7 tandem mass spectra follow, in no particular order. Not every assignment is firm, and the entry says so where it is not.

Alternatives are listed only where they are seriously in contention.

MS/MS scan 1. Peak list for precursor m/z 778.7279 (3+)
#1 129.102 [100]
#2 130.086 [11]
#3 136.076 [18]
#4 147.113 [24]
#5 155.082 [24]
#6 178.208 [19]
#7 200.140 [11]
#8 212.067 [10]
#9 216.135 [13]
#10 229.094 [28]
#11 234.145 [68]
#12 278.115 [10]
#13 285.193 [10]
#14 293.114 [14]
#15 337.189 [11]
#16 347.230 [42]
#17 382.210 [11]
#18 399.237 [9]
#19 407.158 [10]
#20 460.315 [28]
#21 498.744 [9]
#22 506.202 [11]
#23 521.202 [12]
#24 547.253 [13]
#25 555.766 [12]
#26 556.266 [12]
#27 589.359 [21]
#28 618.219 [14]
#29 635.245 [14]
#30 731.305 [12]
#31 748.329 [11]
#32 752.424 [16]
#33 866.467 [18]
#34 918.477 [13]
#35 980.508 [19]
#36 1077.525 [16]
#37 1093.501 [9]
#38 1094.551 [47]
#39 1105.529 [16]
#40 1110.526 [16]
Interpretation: (+42.01)-KLN(+0.98)KENENNINNNYEIISK [60%] or (+42.01)-KLNKENEN(+0.98)NINNNYEIISK [10%] or (+42.01)-KLNKENENNINNNYEIISK via the M+1 peak [10%] or (+42.01)-KLNKEN(+0.98)ENNINNNYEIISK [10%]
Annotated peaks for the leading candidate:
#1 129.102 [100] "y(1)-H2O"
#2 130.086 [11] "y(1)-NH3"
#3 136.076 [18] "imm(Y)"
#4 147.113 [24] "y(1)"
#5 155.082 [24] "?"
#6 178.208 [19] "?"
#7 200.140 [11] "?"
#8 212.067 [10] "?"
#9 216.135 [13] "y(2)-H2O"
#10 229.094 [28] "NN internal"
#11 234.145 [68] "y(2)"
#12 278.115 [10] "NY internal"
#13 285.193 [10] "?"
#14 293.114 [14] "YE internal"
#15 337.189 [11] "?"
#16 347.230 [42] "y(3)"
#17 382.210 [11] "?"
#18 399.237 [9] "?"
#19 407.158 [10] "NYE internal"
#20 460.315 [28] "y(4)"
#21 498.744 [9] "?"
#22 506.202 [11] "NNNY internal"
#23 521.202 [12] "NNYE internal"
#24 547.253 [13] "?"
#25 555.766 [12] "?"
#26 556.266 [12] "?"
#27 589.359 [21] "y(5)"
#28 618.219 [14] "?"
#29 635.245 [14] "?"
#30 731.305 [12] "?"
#31 748.329 [11] "?"
#32 752.424 [16] "y(6)"
#33 866.467 [18] "y(7)"
#34 918.477 [13] "?"
#35 980.508 [19] "y(8)"
#36 1077.525 [16] "y(9)-NH3"
#37 1093.501 [9] "?"
#38 1094.551 [47] "y(9)"
#39 1105.529 [16] "?"
#40 1110.526 [16] "?"

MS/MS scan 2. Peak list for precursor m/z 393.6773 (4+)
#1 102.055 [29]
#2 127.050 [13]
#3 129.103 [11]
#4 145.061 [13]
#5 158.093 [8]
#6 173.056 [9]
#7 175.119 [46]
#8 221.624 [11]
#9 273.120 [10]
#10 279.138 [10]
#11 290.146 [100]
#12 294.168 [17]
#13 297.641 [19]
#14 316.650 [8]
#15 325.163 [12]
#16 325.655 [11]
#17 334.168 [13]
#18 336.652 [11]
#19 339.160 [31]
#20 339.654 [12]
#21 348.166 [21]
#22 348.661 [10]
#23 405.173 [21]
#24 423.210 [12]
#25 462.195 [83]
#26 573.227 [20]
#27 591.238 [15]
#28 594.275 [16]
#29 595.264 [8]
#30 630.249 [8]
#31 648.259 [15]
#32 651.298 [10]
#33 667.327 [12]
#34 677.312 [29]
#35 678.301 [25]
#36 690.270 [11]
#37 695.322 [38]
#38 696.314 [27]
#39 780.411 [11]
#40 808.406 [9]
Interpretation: no confident match

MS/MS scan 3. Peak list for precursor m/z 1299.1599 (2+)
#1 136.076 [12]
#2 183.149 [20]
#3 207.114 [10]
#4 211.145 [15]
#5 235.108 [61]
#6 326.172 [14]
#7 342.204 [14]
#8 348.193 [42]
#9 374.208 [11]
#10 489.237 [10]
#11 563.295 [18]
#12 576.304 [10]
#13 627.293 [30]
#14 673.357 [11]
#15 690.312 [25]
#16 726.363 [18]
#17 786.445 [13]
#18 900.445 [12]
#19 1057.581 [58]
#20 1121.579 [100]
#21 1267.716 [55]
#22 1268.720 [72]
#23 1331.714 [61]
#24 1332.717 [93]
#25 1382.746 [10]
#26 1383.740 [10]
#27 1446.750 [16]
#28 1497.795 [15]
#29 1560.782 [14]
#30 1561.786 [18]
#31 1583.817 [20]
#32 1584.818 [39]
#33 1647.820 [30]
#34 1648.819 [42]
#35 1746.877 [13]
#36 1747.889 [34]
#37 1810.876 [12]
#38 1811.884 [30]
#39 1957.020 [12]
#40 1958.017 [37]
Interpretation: YAIIDPIYSNDPIPANLVGM(+15.99)TFR via the M+1 peak [95%]
PTMs: oxidation on M20 | Theoretical neutral mass: 2595.3043 Da
Annotated peaks:
#1 136.076 [12] "imm(Y)"
#2 183.149 [20] "?"
#3 207.114 [10] "a(2)"
#4 211.145 [15] "?"
#5 235.108 [61] "b(2)"
#6 326.172 [14] "IDP internal"
#7 342.204 [14] "IID internal"
#8 348.193 [42] "b(3)"
#9 374.208 [11] "PIY internal"
#10 489.237 [10] "DPIY internal"
#11 563.295 [18] "y(5)-CH4SO"
#12 576.304 [10] "b(5)"
#13 627.293 [30] "y(5)"
#14 673.357 [11] "b(6)"
#15 690.312 [25] "PIYSND internal"
#16 726.363 [18] "y(6)"
#17 786.445 [13] "b(7)"
#18 900.445 [12] "?"
#19 1057.581 [58] "y(10)-CH4SO"
#20 1121.579 [100] "y(10)"
#21 1267.716 [55] "y(12)-CH4SO"
#22 1268.720 [72] "y(12)-CH4SO M+1"
#23 1331.714 [61] "y(12)"
#24 1332.717 [93] "y(12) M+1"
#25 1382.746 [10] "y(13)-CH4SO"
#26 1383.740 [10] "y(13)-CH4SO M+1"
#27 1446.750 [16] "y(13)"
#28 1497.795 [15] "?"
#29 1560.782 [14] "y(14)"
#30 1561.786 [18] "y(14) M+1"
#31 1583.817 [20] "y(15)-CH4SO"
#32 1584.818 [39] "y(15)-CH4SO M+1"
#33 1647.820 [30] "y(15)"
#34 1648.819 [42] "y(15) M+1"
#35 1746.877 [13] "y(16)-CH4SO"
#36 1747.889 [34] "y(16)-CH4SO M+1"
#37 1810.876 [12] "y(16)"
#38 1811.884 [30] "y(16) M+1"
#39 1957.020 [12] "y(18)-CH4SO"
#40 1958.017 [37] "y(18)-CH4SO M+1"

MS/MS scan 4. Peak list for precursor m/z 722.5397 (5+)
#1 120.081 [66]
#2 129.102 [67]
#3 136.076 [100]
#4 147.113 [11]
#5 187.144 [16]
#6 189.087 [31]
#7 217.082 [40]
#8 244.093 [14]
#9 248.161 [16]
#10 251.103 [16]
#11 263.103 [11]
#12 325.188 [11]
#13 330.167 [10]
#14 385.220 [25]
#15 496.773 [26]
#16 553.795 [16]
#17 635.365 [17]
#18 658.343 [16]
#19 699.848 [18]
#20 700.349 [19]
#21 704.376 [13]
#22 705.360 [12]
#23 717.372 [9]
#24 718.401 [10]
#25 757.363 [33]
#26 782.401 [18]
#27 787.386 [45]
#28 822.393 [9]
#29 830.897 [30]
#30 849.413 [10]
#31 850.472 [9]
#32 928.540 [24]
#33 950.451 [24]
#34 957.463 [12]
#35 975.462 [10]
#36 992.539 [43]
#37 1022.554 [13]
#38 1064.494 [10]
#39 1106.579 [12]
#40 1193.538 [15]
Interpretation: SEIKAEEYNEFYKNTTFDYENPLM(+15.99)HIHTK via the M+1 peak [90%] or SEIKAEEYNEFYKN(+0.98)TTFDYENPLM(+15.99)HIHTK [5%]
Deamidation and a 13C precursor both add about 1 Da.
PTMs: oxidation on M24 | Theoretical neutral mass: 3606.6613 Da
Annotated peaks for the leading candidate:
#1 120.081 [66] "imm(F)"
#2 129.102 [67] "y(1)-H2O"
#3 136.076 [100] "imm(Y)"
#4 147.113 [11] "y(1)"
#5 187.144 [16] "?"
#6 189.087 [31] "a(2)"
#7 217.082 [40] "b(2)"
#8 244.093 [14] "NE internal"
#9 248.161 [16] "y(2)"
#10 251.103 [16] "?"
#11 263.103 [11] "FD internal"
#12 325.188 [11] "NPL internal"
#13 330.167 [10] "b(3)"
#14 385.220 [25] "y(3)"
#15 496.773 [26] "y(8) 2+"
#16 553.795 [16] "y(9) 2+"
#17 635.365 [17] "y(5)"
#18 658.343 [16] "b(6)"
#19 699.848 [18] "y(11) 2+"
#20 700.349 [19] "y(11) 2+ M+1"
#21 704.376 [13] "?"
#22 705.360 [12] "?"
#23 717.372 [9] "?"
#24 718.401 [10] "y(6)-CH4SO"
#25 757.363 [33] "y(12) 2+"
#26 782.401 [18] "y(6)"
#27 787.386 [45] "b(7)"
#28 822.393 [9] "?"
#29 830.897 [30] "y(13) 2+"
#30 849.413 [10] "?"
#31 850.472 [9] "?"
#32 928.540 [24] "y(8)-CH4SO"
#33 950.451 [24] "b(8)"
#34 957.463 [12] "?"
#35 975.462 [10] "?"
#36 992.539 [43] "y(8)"
#37 1022.554 [13] "?"
#38 1064.494 [10] "b(9)"
#39 1106.579 [12] "y(9)"
#40 1193.538 [15] "b(10)"

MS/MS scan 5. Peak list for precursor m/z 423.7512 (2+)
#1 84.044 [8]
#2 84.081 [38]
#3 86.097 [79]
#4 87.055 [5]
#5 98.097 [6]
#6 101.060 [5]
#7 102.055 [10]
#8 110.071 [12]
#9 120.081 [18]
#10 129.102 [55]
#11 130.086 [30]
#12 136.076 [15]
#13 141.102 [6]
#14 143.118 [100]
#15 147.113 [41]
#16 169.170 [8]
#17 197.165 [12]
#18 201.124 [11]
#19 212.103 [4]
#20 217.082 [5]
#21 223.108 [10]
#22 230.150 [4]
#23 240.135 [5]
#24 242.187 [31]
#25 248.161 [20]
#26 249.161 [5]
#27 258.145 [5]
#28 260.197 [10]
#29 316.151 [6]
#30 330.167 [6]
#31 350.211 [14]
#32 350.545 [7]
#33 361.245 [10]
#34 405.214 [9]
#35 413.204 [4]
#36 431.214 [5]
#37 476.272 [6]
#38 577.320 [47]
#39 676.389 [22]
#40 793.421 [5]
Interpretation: (+42.01)-KSIN(+0.98)ITK [99%]
PTMs: acetylation on the N-terminus and deamidation on N4 | Theoretical neutral mass: 845.4858 Da
Annotated peaks:
#1 84.044 [8] "?"
#2 84.081 [38] "imm(K-NH3)"
#3 86.097 [79] "imm(L/I)"
#4 87.055 [5] "?"
#5 98.097 [6] "?"
#6 101.060 [5] "?"
#7 102.055 [10] "?"
#8 110.071 [12] "?"
#9 120.081 [18] "?"
#10 129.102 [55] "y(1)-H2O"
#11 130.086 [30] "y(1)-NH3"
#12 136.076 [15] "?"
#13 141.102 [6] "?"
#14 143.118 [100] "a(1)"
#15 147.113 [41] "y(1)"
#16 169.170 [8] "?"
#17 197.165 [12] "?"
#18 201.124 [11] "SI internal"
#19 212.103 [4] "?"
#20 217.082 [5] "?"
#21 223.108 [10] "?"
#22 230.150 [4] "a(2)"
#23 240.135 [5] "b(2)-H2O"
#24 242.187 [31] "?"
#25 248.161 [20] "y(2)"
#26 249.161 [5] "y(2) M+1"
#27 258.145 [5] "b(2)"
#28 260.197 [10] "?"
#29 316.151 [6] "SIN(+0.98) internal"
#30 330.167 [6] "N(+0.98)IT internal"
#31 350.211 [14] "?"
#32 350.545 [7] "?"
#33 361.245 [10] "y(3)"
#34 405.214 [9] "?"
#35 413.204 [4] "?"
#36 431.214 [5] "?"
#37 476.272 [6] "y(4)"
#38 577.320 [47] "?"
#39 676.389 [22] "y(6)"
#40 793.421 [5] "?"

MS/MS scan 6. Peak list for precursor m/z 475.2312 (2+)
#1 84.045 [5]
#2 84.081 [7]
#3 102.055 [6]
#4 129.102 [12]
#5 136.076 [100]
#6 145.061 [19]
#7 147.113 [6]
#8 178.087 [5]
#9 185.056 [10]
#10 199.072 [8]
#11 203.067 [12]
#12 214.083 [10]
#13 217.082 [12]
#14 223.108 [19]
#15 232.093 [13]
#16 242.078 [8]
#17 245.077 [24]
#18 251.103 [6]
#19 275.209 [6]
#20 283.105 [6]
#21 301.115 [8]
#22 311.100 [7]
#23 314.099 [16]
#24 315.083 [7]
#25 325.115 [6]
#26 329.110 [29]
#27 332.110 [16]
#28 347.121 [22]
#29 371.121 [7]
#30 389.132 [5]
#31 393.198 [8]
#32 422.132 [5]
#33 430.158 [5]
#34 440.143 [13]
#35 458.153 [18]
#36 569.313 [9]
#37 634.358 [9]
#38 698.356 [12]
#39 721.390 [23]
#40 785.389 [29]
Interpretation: YSEFM(+15.99)KK via the M+1 peak [99%]
PTMs: oxidation on M5 | Theoretical neutral mass: 947.4423 Da
Annotated peaks:
#1 84.045 [5] "imm(E-H2O)"
#2 84.081 [7] "imm(K-NH3)"
#3 102.055 [6] "imm(E)"
#4 129.102 [12] "y(1)-H2O"
#5 136.076 [100] "imm(Y)"
#6 145.061 [19] "?"
#7 147.113 [6] "y(1)"
#8 178.087 [5] "?"
#9 185.056 [10] "?"
#10 199.072 [8] "?"
#11 203.067 [12] "?"
#12 214.083 [10] "?"
#13 217.082 [12] "?"
#14 223.108 [19] "a(2)"
#15 232.093 [13] "?"
#16 242.078 [8] "?"
#17 245.077 [24] "?"
#18 251.103 [6] "b(2)"
#19 275.209 [6] "y(2)"
#20 283.105 [6] "?"
#21 301.115 [8] "?"
#22 311.100 [7] "?"
#23 314.099 [16] "?"
#24 315.083 [7] "?"
#25 325.115 [6] "?"
#26 329.110 [29] "?"
#27 332.110 [16] "?"
#28 347.121 [22] "?"
#29 371.121 [7] "?"
#30 389.132 [5] "?"
#31 393.198 [8] "y(6) 2+"
#32 422.132 [5] "?"
#33 430.158 [5] "?"
#34 440.143 [13] "?"
#35 458.153 [18] "?"
#36 569.313 [9] "y(4)"
#37 634.358 [9] "y(5)-CH4SO"
#38 698.356 [12] "y(5)"
#39 721.390 [23] "y(6)-CH4SO"
#40 785.389 [29] "y(6)"

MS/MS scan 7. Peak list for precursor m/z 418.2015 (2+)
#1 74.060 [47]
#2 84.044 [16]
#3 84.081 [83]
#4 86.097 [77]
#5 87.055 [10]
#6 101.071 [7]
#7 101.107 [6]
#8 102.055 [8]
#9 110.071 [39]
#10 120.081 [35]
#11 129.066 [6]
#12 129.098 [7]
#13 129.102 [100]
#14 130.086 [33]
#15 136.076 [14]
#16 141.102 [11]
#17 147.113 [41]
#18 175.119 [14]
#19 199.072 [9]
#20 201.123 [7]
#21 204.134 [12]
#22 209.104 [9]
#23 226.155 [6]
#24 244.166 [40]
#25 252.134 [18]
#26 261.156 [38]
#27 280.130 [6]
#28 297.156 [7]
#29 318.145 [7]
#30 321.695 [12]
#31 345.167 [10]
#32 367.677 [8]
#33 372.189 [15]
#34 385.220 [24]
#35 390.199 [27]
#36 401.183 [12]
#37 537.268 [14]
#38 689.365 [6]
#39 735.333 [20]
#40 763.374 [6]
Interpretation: (+42.01)-ANAFENK [99%]
PTMs: acetylation on the N-terminus | Theoretical neutral mass: 834.3872 Da
Annotated peaks:
#1 74.060 [47] "?"
#2 84.044 [16] "imm(E-H2O)"
#3 84.081 [83] "imm(K-NH3)"
#4 86.097 [77] "?"
#5 87.055 [10] "imm(N)"
#6 101.071 [7] "?"
#7 101.107 [6] "imm(K)"
#8 102.055 [8] "imm(E)"
#9 110.071 [39] "?"
#10 120.081 [35] "imm(F)"
#11 129.066 [6] "?"
#12 129.098 [7] "?"
#13 129.102 [100] "y(1)-H2O"
#14 130.086 [33] "y(1)-NH3"
#15 136.076 [14] "?"
#16 141.102 [11] "?"
#17 147.113 [41] "y(1)"
#18 175.119 [14] "?"
#19 199.072 [9] "?"
#20 201.123 [7] "?"
#21 204.134 [12] "?"
#22 209.104 [9] "?"
#23 226.155 [6] "?"
#24 244.166 [40] "?"
#25 252.134 [18] "?"
#26 261.156 [38] "y(2)"
#27 280.130 [6] "?"
#28 297.156 [7] "?"
#29 318.145 [7] "?"
#30 321.695 [12] "?"
#31 345.167 [10] "?"
#32 367.677 [8] "?"
#33 372.189 [15] "y(3)-H2O"
#34 385.220 [24] "?"
#35 390.199 [27] "y(3)"
#36 401.183 [12] "?"
#37 537.268 [14] "y(4)"
#38 689.365 [6] "?"
#39 735.333 [20] "?"
#40 763.374 [6] "?"

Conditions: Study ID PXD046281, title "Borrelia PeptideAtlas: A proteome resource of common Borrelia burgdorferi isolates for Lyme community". The sample was sourced from Borreliella burgdorferi. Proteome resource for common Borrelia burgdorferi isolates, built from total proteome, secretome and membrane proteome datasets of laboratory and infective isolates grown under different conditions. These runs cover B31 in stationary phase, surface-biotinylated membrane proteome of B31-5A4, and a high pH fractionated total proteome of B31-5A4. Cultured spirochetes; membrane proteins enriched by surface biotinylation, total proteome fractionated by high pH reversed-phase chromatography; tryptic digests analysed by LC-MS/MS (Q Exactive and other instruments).